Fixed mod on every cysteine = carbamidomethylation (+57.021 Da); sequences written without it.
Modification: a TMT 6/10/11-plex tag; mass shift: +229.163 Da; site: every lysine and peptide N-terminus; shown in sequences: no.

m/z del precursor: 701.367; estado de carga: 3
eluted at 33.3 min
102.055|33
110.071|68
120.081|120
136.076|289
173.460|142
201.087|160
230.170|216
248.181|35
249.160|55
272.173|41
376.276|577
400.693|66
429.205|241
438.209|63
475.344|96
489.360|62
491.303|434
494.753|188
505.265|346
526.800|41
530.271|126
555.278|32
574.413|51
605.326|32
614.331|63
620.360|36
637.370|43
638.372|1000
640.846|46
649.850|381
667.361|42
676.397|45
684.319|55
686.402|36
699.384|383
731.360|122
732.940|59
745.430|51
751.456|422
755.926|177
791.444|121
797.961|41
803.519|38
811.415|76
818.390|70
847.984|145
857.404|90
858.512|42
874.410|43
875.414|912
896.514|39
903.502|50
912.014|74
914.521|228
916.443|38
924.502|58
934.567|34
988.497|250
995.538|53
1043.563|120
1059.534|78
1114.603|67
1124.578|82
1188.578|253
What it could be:
  M[+15.9949]GAPESGLAEYLFDK, probability 0.99
PTMs: oxidation on M1 | Chemical formula: C89[13C]8H150N18[15N]2O29S | Calculated mass: 2101.0807 Da | Bonds covered: 11 of 14 | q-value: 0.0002 | Species: Homo sapiens | Residues the ladder does not order: M1-A3, P4-E5
Labelled peaks: 376.276 is y1, 491.303 is y2, 638.372 is y3, 751.456 is y4, 914.521 is y5, 1043.563 is y6, 1114.603 is y7, 505.265 is b3, 731.360 is b5, 818.390 is b6, 875.414 is b7, 988.497 is b8, 1059.534 is b9, 1188.578 is b10, 620.360 is y3-H2O, 896.514 is y5-H2O, 667.361 is b5-CH4SO, 811.415 is b7-CH4SO, 857.404 is b7-H2O, 924.502 is b8-CH4SO, 995.538 is b9-CH4SO, 1124.578 is b10-CH4SO, 201.087 is internal-AE, 555.278 is internal-PESGLA, 102.055 is immonium E, 120.081 is immonium F, 136.076 is immonium Y, 230.170 is tag ion

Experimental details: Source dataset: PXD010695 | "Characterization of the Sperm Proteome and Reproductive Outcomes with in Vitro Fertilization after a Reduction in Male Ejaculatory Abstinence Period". The material is from Homo sapiens. Experimental condition: material: sperm from semen; clinical group: normal. Protein digestion was performed with trypsin. These are HCD spectra acquired on Orbitrap Fusion.